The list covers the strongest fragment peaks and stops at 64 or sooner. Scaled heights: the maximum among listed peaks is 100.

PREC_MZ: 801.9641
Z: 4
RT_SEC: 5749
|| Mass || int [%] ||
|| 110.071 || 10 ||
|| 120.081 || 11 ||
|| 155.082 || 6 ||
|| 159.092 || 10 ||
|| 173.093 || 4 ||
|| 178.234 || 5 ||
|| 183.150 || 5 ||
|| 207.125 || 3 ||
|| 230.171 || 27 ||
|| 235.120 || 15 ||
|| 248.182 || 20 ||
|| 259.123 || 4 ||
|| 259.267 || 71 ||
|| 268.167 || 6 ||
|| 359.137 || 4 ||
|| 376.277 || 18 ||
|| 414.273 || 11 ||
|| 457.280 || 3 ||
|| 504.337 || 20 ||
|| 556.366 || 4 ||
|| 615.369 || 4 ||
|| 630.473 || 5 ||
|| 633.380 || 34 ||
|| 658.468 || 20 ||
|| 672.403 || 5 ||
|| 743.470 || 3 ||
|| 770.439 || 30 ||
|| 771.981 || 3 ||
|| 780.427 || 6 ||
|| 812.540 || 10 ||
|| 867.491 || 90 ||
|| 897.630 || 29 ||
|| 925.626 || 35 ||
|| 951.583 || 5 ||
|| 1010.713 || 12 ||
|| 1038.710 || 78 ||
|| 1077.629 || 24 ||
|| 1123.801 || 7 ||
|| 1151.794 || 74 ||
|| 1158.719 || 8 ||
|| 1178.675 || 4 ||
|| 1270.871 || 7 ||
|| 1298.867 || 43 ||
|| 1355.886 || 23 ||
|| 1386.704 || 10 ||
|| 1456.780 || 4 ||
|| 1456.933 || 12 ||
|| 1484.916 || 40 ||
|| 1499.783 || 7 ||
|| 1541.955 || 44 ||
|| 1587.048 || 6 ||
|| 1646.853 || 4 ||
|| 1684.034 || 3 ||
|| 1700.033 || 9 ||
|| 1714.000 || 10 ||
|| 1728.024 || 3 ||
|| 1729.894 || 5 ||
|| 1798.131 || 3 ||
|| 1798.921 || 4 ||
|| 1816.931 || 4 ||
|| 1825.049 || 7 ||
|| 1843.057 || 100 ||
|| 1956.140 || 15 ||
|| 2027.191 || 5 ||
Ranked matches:
1. [TMT6plex]-AK[TMT6plex]PGILLFGEGWDLATPLPHEQK[TMT6plex]: high, 99%
PTMs: a TMT 6/10/11-plex tag on the N-terminus, a TMT 6/10/11-plex tag on K2 and a TMT 6/10/11-plex tag on K23
Chemical formula: C142[13C]12H241N32[15N]3O38
Theoretical neutral mass: 3203.8315 Da
Precursor mass error: -1.3 ppm
Share of listed intensity explained: 81%
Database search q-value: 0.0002
Source protein: Pullulanase (amyX, C0SPA0)
Location: 426-448
Measured neutral mass: 3203.827 Da
Interpreted peaks:
110.071 → H immonium
120.081 → F immonium
155.082 → int. PG
159.092 → W immonium
173.093 → int. AT
207.125 → int. PH-CO
230.171 → whole tag
235.120 → int. PH
268.167 → int. PGI
359.137 → int. GWD
376.277 → y1+
504.337 → y2+
615.369 → y3-H2O+
630.473 → a2+
633.380 → y3+
658.468 → b2+
770.439 → y4+
812.540 → b4+
867.491 → y5+
897.630 → a5+
925.626 → b5+
1010.713 → a6+
1038.710 → b6+
1077.629 → y7+
1123.801 → a7+
1151.794 → b7+
1178.675 → y8+
1270.871 → a8+
1298.867 → b8+
1355.886 → b9+
1456.933 → a10+
1484.916 → b10+
1541.955 → b11+
1700.033 → a12+
1728.024 → b12+
1825.049 → b13-H2O+
1843.057 → b13+
1956.140 → b14+
2027.191 → b15+

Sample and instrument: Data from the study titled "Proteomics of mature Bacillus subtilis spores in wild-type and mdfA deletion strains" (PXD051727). Sample source (organism): Bacillus subtilis PY79. The sample: strain: PY79; material: mature spores; extract: high pH reversed-phase peptide fraction; fraction: 7. Proteins were digested with trypsin. Measured on Orbitrap Fusion.